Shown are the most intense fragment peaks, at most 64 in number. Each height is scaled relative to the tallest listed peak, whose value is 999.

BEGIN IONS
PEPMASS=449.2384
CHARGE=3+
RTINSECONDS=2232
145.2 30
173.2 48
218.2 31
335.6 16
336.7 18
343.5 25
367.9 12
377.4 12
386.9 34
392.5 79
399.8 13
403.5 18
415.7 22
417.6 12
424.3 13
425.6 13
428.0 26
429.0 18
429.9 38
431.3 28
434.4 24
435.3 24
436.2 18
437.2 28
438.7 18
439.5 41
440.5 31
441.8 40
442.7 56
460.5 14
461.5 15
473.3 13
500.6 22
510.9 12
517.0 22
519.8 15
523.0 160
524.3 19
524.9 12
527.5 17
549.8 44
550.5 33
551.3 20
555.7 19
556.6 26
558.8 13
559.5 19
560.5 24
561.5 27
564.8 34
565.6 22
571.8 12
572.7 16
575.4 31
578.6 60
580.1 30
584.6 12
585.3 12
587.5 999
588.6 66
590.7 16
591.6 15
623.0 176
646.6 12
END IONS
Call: TAEERLADLEAK
Est. probability: 99%
Also possible: nothing close
Calculated mass: 1344.6885 Da; Precursor mass error: +3.6 ppm; Share of listed intensity explained: 54%; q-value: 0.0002; Observed mass: 1344.693 Da; Order taken from the database: R5-A7, D8-E10, A11-K12
Annotation: 145.2 -> a2, 173.2 -> b2, 218.2 -> y2, 431.3 -> b4, 523.0 -> y9^2+, 564.8 -> b10^2+, 575.4 -> y5, 587.5 -> y10^2+, 623.0 -> y11^2+

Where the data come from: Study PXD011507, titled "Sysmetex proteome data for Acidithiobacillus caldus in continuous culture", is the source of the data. Origin (species): Acidithiobacillus caldus. Recorded for this sample: strain: DSM 8584; genome: GCF_000175575.2; setting: axenic continuous culture, 38 °C; medium: Mackintosh basal salt medium with 5 mM potassium tetrathionate, pH 2.0. The peptides come from proteins digested with trypsin. Acquisition: CID on LTQ Orbitrap Elite. The fragment scans are low resolution (about ±0.5 m/z).